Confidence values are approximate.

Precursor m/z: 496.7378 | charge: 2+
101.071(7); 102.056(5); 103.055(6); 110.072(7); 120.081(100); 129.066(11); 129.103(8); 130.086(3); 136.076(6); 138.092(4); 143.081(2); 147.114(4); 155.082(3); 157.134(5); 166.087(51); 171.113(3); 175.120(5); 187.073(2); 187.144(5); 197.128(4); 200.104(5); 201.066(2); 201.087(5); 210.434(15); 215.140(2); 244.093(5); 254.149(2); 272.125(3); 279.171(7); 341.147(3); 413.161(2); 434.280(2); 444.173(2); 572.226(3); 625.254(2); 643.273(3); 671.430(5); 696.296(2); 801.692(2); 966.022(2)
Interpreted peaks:
* 166.087 = y1
* 279.171 = y2
* 129.066 = b2
* 200.104 = b3
* 572.226 = b7
* 643.273 = b8
* 625.254 = b8-H2O
* 696.296 = b9-H2O
* 101.071 = a2
* 143.081 = internal AA
* 187.073 = internal GE
* 201.087 = internal EA
* 244.093 = internal GGE
* 272.125 = internal EAA
* 102.056 = imm E
* 120.081 = imm F
Match: GAAGGEEAALF
Match probability: 99%
Modifications: none; Precursor error: -0.0 ppm; Bonds covered: 6 of 10; From protein: Peptide chain release factor 1 (prfA, P45872); Specificity: one end was not made by the enzyme

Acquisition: Taxonomy: Bacillus subtilis subsp. subtilis str. 168. Recorded for this sample: strain: 168. The digesting enzyme was trypsin. Measurements were performed with Q Exactive as the instrument.